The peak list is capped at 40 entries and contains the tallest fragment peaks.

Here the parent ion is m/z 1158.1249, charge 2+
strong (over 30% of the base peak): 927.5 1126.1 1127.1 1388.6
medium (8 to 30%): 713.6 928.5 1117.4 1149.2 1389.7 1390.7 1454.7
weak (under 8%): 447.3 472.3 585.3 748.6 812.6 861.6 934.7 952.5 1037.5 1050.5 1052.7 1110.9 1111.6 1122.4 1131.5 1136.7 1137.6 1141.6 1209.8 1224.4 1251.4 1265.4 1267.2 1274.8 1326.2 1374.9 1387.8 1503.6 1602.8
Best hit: (tmt)-ELLQVDPGALSGGSC(nem)GTK(tmt)
Est. probability: 0.90
Modified residues: a TMT 6/10/11-plex tag on the N-terminus, N-ethylmaleimide on C15 and a TMT 6/10/11-plex tag on K18 | Elemental formula: C94[13C]8H169N23[15N]2O33S | Theoretical neutral mass: 2314.2244 Da | Precursor mass error: +4.7 ppm | Cleavages seen: 6 of 17 | From protein: Signal-induced proliferation-associated 1-like protein 3 (Sipa1l3, G3X9J0) | Location: 234-251 | Order not fixed by the main ion series: E1-L2, P7-L10, S11-K18
Peak labels:
y12: 1388.6
b6: 927.5
b6 M+1: 928.5
y12 M+1: 1389.7
b4: 713.6
precursor-H2O^2+: 1149.2
y13: 1503.6
y8: 1050.5
b2: 472.3
b3: 585.3
b5: 812.6
y14: 1602.8

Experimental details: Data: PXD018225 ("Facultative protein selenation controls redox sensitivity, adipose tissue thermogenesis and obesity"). Taxonomy: Mus musculus. The study developed a mass spectrometric method to detect selenium incorporated into proteins in place of sulfur, focusing on thermogenic adipose tissue in mice. It examined facultative selenocysteine incorporation at cysteine sites such as UCP1 C253 and the effect of dietary selenium supplementation. Digestion enzyme: trypsin. Instrument: LTQ Orbitrap Velos; fragmentation: CID. Fragment masses are of low resolution, good to about 0.5 m/z.